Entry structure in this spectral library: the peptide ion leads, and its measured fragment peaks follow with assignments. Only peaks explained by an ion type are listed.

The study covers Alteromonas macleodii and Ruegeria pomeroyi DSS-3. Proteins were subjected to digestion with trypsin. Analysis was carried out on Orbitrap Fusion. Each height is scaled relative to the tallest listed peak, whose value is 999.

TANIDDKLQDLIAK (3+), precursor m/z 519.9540
173.092	791	b2
186.087	184	int(AN)
200.139	999	y2-H2O
201.123	120	y2-NH3
218.150	836	y2
228.134	219	int(NI)
229.117	90	int(ID)
244.092	77	int(QD)
244.129	103	int(DK)
287.135	226	b3
331.233	223	y3
357.176	222	int(LQD)
444.317	263	y4
464.795	122	y8++
470.259	144	int(LQDL)
472.239	128	int(IDDK)
522.308	229	y9++
559.345	206	y5
579.821	315	y10++
636.363	160	y11++
670.380	125	y6-NH3
684.872	104	y12-NH3++
687.403	323	y6
693.386	199	y12++
800.489	457	y7
928.582	107	y8
1043.608	115	y9
1158.635	314	y10
Conf.: 99%

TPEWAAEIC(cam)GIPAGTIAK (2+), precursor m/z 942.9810
159.092	255	immonium W
171.113	206	a2
199.107	255	b2
282.180	296	int(IPA)
328.148	405	b3
413.182	163	int(PEW)
514.230	165	b4
585.268	164	b5
657.393	999	y7
785.337	212	b7
827.497	157	y9
987.526	255	y10
1100.621	210	y11
1229.651	171	y12
1300.684	315	y13
1371.732	238	y14
Conf.: 99%

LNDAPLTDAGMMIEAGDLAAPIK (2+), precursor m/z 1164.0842
169.097	100	int(AP)
183.149	447	int(PL-CO)
211.144	395	int(PL)
228.134	239	b2
230.077	114	int(ND)
294.181	158	int(PLT-H2O)
301.114	260	int(NDA)
312.191	258	int(PLT)
343.161	939	b3
357.249	999	y3
386.205	93	a4
414.198	264	b4
427.219	546	int(PLTD)
428.287	489	y4
498.256	224	int(PLTDA)
499.324	210	y5
511.252	117	b5
612.408	319	y6
784.456	288	y8
855.494	370	y9
948.481	132	y19-H2O++
957.487	261	y19++
984.535	505	y10
1097.620	444	y11
1228.661	521	y12
1359.701	239	y13
1416.721	743	y14
1487.755	501	y15
1602.787	489	y16
1703.833	472	y17
1816.917	122	y18
1913.977	530	y19
Conf.: 99%